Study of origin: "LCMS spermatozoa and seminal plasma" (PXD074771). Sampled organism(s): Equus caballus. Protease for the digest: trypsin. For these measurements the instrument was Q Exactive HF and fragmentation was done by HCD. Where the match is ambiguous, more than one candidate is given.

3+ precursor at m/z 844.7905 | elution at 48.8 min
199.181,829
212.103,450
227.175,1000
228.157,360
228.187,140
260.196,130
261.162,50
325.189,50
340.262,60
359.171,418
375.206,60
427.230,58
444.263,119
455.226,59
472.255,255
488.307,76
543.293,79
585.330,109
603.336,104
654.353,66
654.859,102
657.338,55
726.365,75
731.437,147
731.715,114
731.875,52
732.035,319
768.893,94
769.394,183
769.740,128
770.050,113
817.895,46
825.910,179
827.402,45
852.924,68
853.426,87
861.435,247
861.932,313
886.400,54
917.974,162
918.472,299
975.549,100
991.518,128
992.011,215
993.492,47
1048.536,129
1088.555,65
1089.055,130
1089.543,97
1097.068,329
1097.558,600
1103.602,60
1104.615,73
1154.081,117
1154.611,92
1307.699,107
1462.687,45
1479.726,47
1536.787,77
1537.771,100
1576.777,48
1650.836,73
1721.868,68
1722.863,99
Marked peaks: 260.20: y2 | 488.31: y4 | 603.34: y5 | 731.44: y6 | 975.55: y8 | 1103.60: y9 | 1307.70: y11 | 654.35: y11^2 | 1479.73: y13 | 1536.79: y14 | 768.89: y14^2 | 1650.84: y15 | 825.91: y15^2 | 1721.87: y16 | 861.44: y16^2 | 917.97: y17^2 | 991.52: y18^2 | 1048.54: y19^2 | 1097.07: y20^2 | 227.18: b2 | 340.26: b3 | 585.33: y5-H2O | 731.88: y13-NH3^2 | 852.92: y16-NH3^2 | 1088.56: y20-NH3^2 | 199.18: a2 | 212.10: int(PN) | 261.16: int(FL) | 325.19: int(LPN) | 359.17: int(PNF) | 375.21: int(NFL) | 472.26: int(LPNF) | 543.29: int(PNFLA) | 657.34: int(PNFLAN) | 654.86: y11^2 iso1 | 853.43: y16-NH3^2 iso1 | 861.93: y16^2 iso1 | 918.47: y17^2 iso1 | 992.01: y18^2 iso1 | 1089.06: y20-NH3^2 iso1 | 1104.62: y9 iso1 | 1722.86: y16 iso1
Peptide call: LILPNFLANGGDGFQMIKDEVLK [99%]
Monoisotopic mass: 2531.3458 Da
Mass error: +1.5 ppm
Explained intensity: 71%
Cleavages seen: 16 of 22
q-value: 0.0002
Order taken from the database: G11-D12, G13-F14, M16-I17, E20-V21, L22-K23